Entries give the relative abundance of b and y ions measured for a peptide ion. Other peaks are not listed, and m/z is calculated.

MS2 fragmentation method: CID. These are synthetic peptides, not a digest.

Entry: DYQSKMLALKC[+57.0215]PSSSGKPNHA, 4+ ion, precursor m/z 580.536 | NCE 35
{171.082, 0.8} y3^2,
{189.440, 1.4} y5^3,
{208.447, 0.2} y6^3,
{219.608, 3.7} y4^2,
{227.114, 11.9} y2,
{237.458, 2.2} y7^3,
{266.468, 1.3} y8^3,
{279.098, 17.7} b2,
{283.656, 2.4} y5^2,
{295.479, 1.5} y9^3,
{311.645, 2.4} b5^2,
{312.167, 5.5} y6^2,
{341.157, 7.9} y3,
{355.683, 9.5} y7^2,
{377.165, 3.0} b6^2,
{381.173, 16.2} y11^3,
{393.546, 2.9} b10^3,
{399.199, 9.7} y8^2,
{407.156, 10.4} b3,
{433.707, 8.2} b7^2,
{438.210, 48.8} y4,
{461.566, 18.0} y13^3,
{479.241, 5.9} b12^3,
{485.245, 19.5} y14^3,
{491.241, 34.0} y10^2,
{494.188, 14.9} b4,
{508.251, 19.5} b13^3,
{537.262, 25.2} b14^3,
{566.273, 18.3} b15^3,
{566.305, 18.3} y5,
{566.620, 18.3} y16^3,
{571.256, 26.8} y11^2,
{585.280, 4.7} b16^3,
{609.319, 28.0} y17^3,
{622.283, 14.2} b5,
{623.326, 32.7} y6,
{635.304, 66.7} y12^2,
{660.329, 19.9} b18^3,
{669.831, 56.3} b11^2,
{681.015, 100.0} y19^3,
{698.343, 20.4} b19^3,
{710.358, 30.4} y7,
{718.357, 22.9} b12^2,
{727.364, 63.7} y14^2,
{735.370, 18.9} y20^3,
{744.030, 49.4} b20^3,
{753.324, 30.0} b6,
{761.873, 13.0} b13^2,
{783.906, 29.1} y15^2,
{797.390, 32.6} y8,
{805.389, 11.3} b14^2,
{849.427, 20.1} y16^2,
{866.408, 16.5} b7,
{877.416, 10.9} b16^2,
{884.422, 6.4} y9,
{913.474, 4.0} y17^2,
{937.445, 25.6} b8,
{941.464, 4.5} b17^2,
{981.475, 21.2} y10,
{1050.529, 23.1} b9,
{1102.551, 0.1} y20^2,
{1115.541, 0.3} b20^2,
{1141.505, 4.0} y11,
{1178.624, 4.8} b10,
{1269.600, 0.3} y12,
{1338.654, 0.3} b11

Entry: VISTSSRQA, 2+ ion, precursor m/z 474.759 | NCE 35
{213.160, 29.7} b2,
{218.114, 2.2} y2,
{231.127, 0.1} y4^2,
{300.192, 6.1} b3,
{325.167, 0.1} y6^2,
{366.206, 0.4} b7^2,
{368.683, 4.4} y7^2,
{374.215, 3.7} y3,
{401.239, 2.5} b4,
{425.225, 3.9} y8^2,
{430.235, 15.0} b8^2,
{461.247, 9.3} y4,
{488.271, 2.1} b5,
{548.279, 13.7} y5,
{575.304, 0.7} b6,
{649.326, 9.6} y6,
{731.405, 6.2} b7,
{736.358, 100.0} y7,
{849.442, 1.0} y8,
{859.463, 0.2} b8

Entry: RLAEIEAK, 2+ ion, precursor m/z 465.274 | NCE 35
{147.113, 9.2} y1,
{218.150, 34.8} y2,
{270.192, 1.0} b2,
{292.182, 1.1} b5^2,
{295.163, 0.4} y5^2,
{341.230, 2.5} b3,
{347.193, 3.1} y3,
{356.703, 2.2} b6^2,
{387.224, 1.4} y7^2,
{392.222, 2.0} b7^2,
{460.277, 7.6} y4,
{470.272, 8.2} b4,
{583.356, 14.2} b5,
{589.319, 1.1} y5,
{660.356, 1.8} y6,
{712.399, 100.0} b6,
{773.440, 3.4} y7,
{783.436, 45.3} b7

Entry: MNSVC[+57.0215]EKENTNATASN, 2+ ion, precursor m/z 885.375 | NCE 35
{291.130, 12.3} y3,
{333.123, 7.0} b3,
{392.178, 41.2} y4,
{432.191, 8.8} b4,
{463.215, 21.1} y5,
{489.705, 1.3} b8^2,
{577.258, 21.7} y6,
{589.768, 3.5} y11^2,
{592.222, 7.8} b5,
{597.250, 2.1} b10^2,
{669.783, 8.1} y12^2,
{678.305, 27.7} y7,
{689.790, 15.6} b12^2,
{719.317, 5.2} y13^2,
{721.264, 28.8} b6,
{740.314, 52.5} b13^2,
{762.833, 28.8} y14^2,
{775.832, 75.0} b14^2,
{792.348, 33.3} y8,
{819.348, 72.7} b15^2,
{819.855, 57.2} y15^2,
{849.359, 37.6} b7,
{921.391, 8.9} y9,
{978.402, 45.5} b8,
{1049.486, 34.2} y10,
{1092.445, 46.4} b9,
{1178.528, 21.1} y11,
{1193.493, 68.4} b10,
{1307.536, 47.1} b11,
{1338.559, 64.4} y12,
{1378.573, 100.0} b12,
{1437.627, 8.2} y13,
{1479.620, 51.5} b13,
{1524.659, 3.5} y14,
{1550.657, 16.7} b14,
{1637.689, 0.7} b15

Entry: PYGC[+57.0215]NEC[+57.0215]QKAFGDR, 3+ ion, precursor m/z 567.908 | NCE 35
{175.119, 3.0} y1,
{261.123, 4.8} b2,
{283.140, 0.3} y5^2,
{290.146, 0.6} y2,
{318.145, 1.0} b3,
{347.167, 3.1} y3,
{347.188, 3.1} y6^2,
{411.217, 0.3} y7^2,
{478.175, 1.6} b4,
{491.232, 4.9} y8^2,
{494.236, 7.0} y4,
{555.753, 2.5} y9^2,
{565.273, 0.3} y5,
{592.218, 0.7} b5,
{604.745, 2.1} b10^2,
{612.775, 3.7} y10^2,
{678.279, 0.6} b11^2,
{692.790, 7.7} y11^2,
{693.368, 7.7} y6,
{706.790, 0.6} b12^2,
{721.261, 100.0} b6,
{721.301, 100.0} y12^2,
{764.303, 11.3} b13^2,
{802.833, 46.6} y13^2,
{821.426, 1.2} y7,
{881.292, 0.5} b7,
{981.457, 1.0} y8,
{1009.350, 1.3} b8,
{1110.500, 0.2} y9,
{1137.445, 0.5} b9,
{1208.482, 0.1} b10,
{1224.543, 0.1} y10,
{1441.595, 0.1} y12

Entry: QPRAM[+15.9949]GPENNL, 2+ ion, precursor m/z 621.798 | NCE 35
{226.119, 2.3} b2,
{246.145, 23.8} y2,
{300.650, 0.1} b5^2,
{329.160, 0.5} b6^2,
{360.188, 25.6} y3,
{382.220, 5.4} b3,
{442.208, 1.6} b8^2,
{453.257, 7.4} b4,
{489.230, 1.6} y4,
{499.230, 5.0} b9^2,
{509.243, 3.5} y9^2,
{556.251, 100.0} b10^2,
{557.769, 17.6} y10^2,
{586.283, 30.5} y5,
{600.292, 30.2} b5,
{643.305, 57.8} y6,
{657.314, 7.8} b6,
{754.366, 1.7} b7,
{790.340, 29.2} y7,
{861.377, 12.9} y8,
{883.409, 16.7} b8,
{997.452, 12.6} b9,
{1017.478, 5.3} y9,
{1111.495, 0.7} b10,
{1114.531, 1.4} y10

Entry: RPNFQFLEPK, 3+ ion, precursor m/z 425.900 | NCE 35
{147.113, 0.6} y1,
{187.108, 0.1} y3^2,
{243.650, 4.8} y4^2,
{244.166, 18.1} y2,
{254.161, 69.8} b2,
{258.140, 5.4} b4^2,
{317.184, 21.0} y5^2,
{322.169, 75.0} b5^2,
{368.204, 14.1} b3,
{373.208, 22.1} y3,
{381.213, 17.2} y6^2,
{395.703, 46.5} b6^2,
{452.245, 24.0} b7^2,
{454.747, 10.8} y7^2,
{486.292, 51.6} y4,
{511.769, 80.8} y8^2,
{515.273, 18.6} b4,
{516.767, 21.4} b8^2,
{565.293, 0.5} b9^2,
{633.361, 100.0} y5,
{643.331, 15.7} b5,
{761.419, 8.7} y6,
{790.399, 5.5} b6,
{903.484, 0.3} b7,
{908.488, 0.1} y7

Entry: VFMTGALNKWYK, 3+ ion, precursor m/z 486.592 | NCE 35
{147.113, 1.4} y1,
{247.144, 10.4} b2,
{310.176, 0.8} y2,
{378.185, 1.6} b3,
{426.242, 2.7} y6^2,
{479.232, 1.1} b4,
{490.272, 0.3} y8^2,
{496.255, 0.7} y3,
{536.254, 1.0} b5,
{540.795, 12.6} y9^2,
{606.316, 100.0} y10^2,
{607.291, 18.5} b6,
{624.350, 2.1} y4,
{656.331, 2.0} b11^2,
{679.850, 27.4} y11^2,
{720.375, 0.7} b7,
{738.393, 1.0} y5,
{834.418, 0.5} b8,
{851.477, 0.1} y6,
{979.536, 0.2} y8,
{1080.584, 0.2} y9,
{1148.592, 0.2} b10

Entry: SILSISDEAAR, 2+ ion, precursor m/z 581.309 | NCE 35
{175.119, 2.0} y1,
{201.123, 19.3} b2,
{246.156, 6.2} y2,
{281.135, 0.1} y5^2,
{314.207, 15.6} b3,
{317.193, 4.4} y3,
{381.193, 1.1} y7^2,
{401.239, 11.9} b4,
{446.236, 5.9} y4,
{481.251, 66.9} y9^2,
{514.324, 15.2} b5,
{561.263, 25.4} y5,
{601.356, 7.4} b6,
{648.295, 100.0} y6,
{716.383, 3.1} b7,
{761.379, 27.6} y7,
{845.425, 2.5} b8,
{848.411, 60.8} y8,
{916.462, 4.5} b9,
{961.495, 52.2} y9,
{987.499, 3.5} b10,
{1074.579, 0.1} y10

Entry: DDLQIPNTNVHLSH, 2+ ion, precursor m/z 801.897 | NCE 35
{231.061, 0.2} b2,
{243.109, 0.6} y2,
{344.145, 6.9} b3,
{356.193, 0.8} y3,
{404.209, 0.1} y7^2,
{461.230, 0.1} y8^2,
{472.204, 13.9} b4,
{493.252, 2.5} y4,
{509.757, 1.6} y9^2,
{566.299, 1.7} y10^2,
{585.288, 18.3} b5,
{592.320, 1.0} y5,
{624.304, 0.2} b11^2,
{630.328, 1.7} y11^2,
{682.341, 0.5} b6,
{686.870, 5.2} y12^2,
{706.363, 1.6} y6,
{724.362, 0.5} b13^2,
{744.384, 2.2} y13^2,
{807.411, 0.6} y7,
{897.431, 0.5} b8,
{921.454, 1.6} y8,
{1011.474, 0.4} b9,
{1018.506, 100.0} y9,
{1110.543, 1.5} b10,
{1131.591, 10.5} y10,
{1247.601, 0.9} b11,
{1259.649, 0.5} y11,
{1360.686, 1.2} b12,
{1372.733, 0.1} y12,
{1447.718, 2.1} b13

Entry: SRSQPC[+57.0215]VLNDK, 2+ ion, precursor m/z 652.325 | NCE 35
{244.140, 11.4} b2,
{262.140, 23.9} y2,
{278.646, 1.0} b5^2,
{294.671, 0.1} y5^2,
{331.172, 8.8} b3,
{358.661, 5.1} b6^2,
{376.183, 37.4} y3,
{408.195, 6.7} b7^2,
{423.213, 1.1} y7^2,
{459.231, 74.0} b4,
{464.737, 3.3} b8^2,
{487.242, 1.3} y8^2,
{489.267, 50.1} y4,
{530.758, 0.7} y9^2,
{556.284, 6.1} b5,
{579.272, 6.6} b10^2,
{588.335, 16.8} y5,
{608.809, 2.1} y10^2,
{716.314, 23.8} b6,
{748.366, 5.7} y6,
{815.383, 92.5} b7,
{845.419, 66.1} y7,
{928.467, 100.0} b8,
{973.477, 1.6} y8,
{1042.510, 47.9} b9,
{1060.509, 17.8} y9,
{1157.537, 68.9} b10

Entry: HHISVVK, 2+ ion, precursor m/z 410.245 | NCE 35
{147.113, 20.8} y1,
{246.181, 9.6} y2,
{275.125, 43.1} b2,
{287.658, 0.1} b5^2,
{337.193, 1.0} b6^2,
{341.716, 100.0} y6^2,
{345.250, 3.4} y3,
{388.209, 8.1} b3,
{432.282, 12.7} y4,
{475.241, 2.0} b4,
{545.366, 66.3} y5,
{574.310, 17.1} b5,
{673.378, 47.7} b6,
{682.425, 46.1} y6

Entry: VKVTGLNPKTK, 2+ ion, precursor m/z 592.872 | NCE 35
{228.171, 19.3} b2,
{243.158, 0.9} b5^2,
{248.160, 6.4} y2,
{294.179, 1.2} y5^2,
{327.239, 16.7} b3,
{376.255, 2.1} y3,
{405.248, 1.0} b8^2,
{428.287, 6.7} b4,
{429.756, 1.6} y8^2,
{469.295, 2.8} b9^2,
{473.308, 19.8} y4,
{479.290, 10.0} y9^2,
{485.308, 9.8} b5,
{519.819, 9.6} b10^2,
{543.338, 20.5} y10^2,
{587.351, 8.3} y5,
{598.392, 1.8} b6,
{700.435, 7.1} y6,
{712.435, 14.5} b7,
{757.457, 28.8} y7,
{809.488, 2.6} b8,
{858.504, 74.1} y8,
{937.583, 21.6} b9,
{957.573, 100.0} y9,
{1038.631, 5.1} b10,
{1085.668, 0.7} y10

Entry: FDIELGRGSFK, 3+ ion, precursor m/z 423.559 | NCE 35
{147.113, 1.6} y1,
{191.110, 2.6} y3^2,
{263.103, 21.8} b2,
{294.181, 1.0} y2,
{326.182, 5.7} y6^2,
{376.187, 1.9} b3,
{381.213, 0.8} y3,
{382.724, 10.6} y7^2,
{416.222, 0.6} b7^2,
{438.235, 6.4} y4,
{444.732, 0.2} b8^2,
{447.246, 27.1} y8^2,
{488.248, 0.7} b9^2,
{503.788, 100.0} y9^2,
{561.301, 36.7} y10^2,
{561.783, 29.4} b10^2,
{594.336, 0.1} y5,
{618.313, 1.2} b5,
{651.357, 0.7} y6,
{675.335, 0.1} b6,
{764.441, 1.0} y7,
{831.436, 0.1} b7,
{893.484, 0.1} y8,
{975.489, 0.3} b9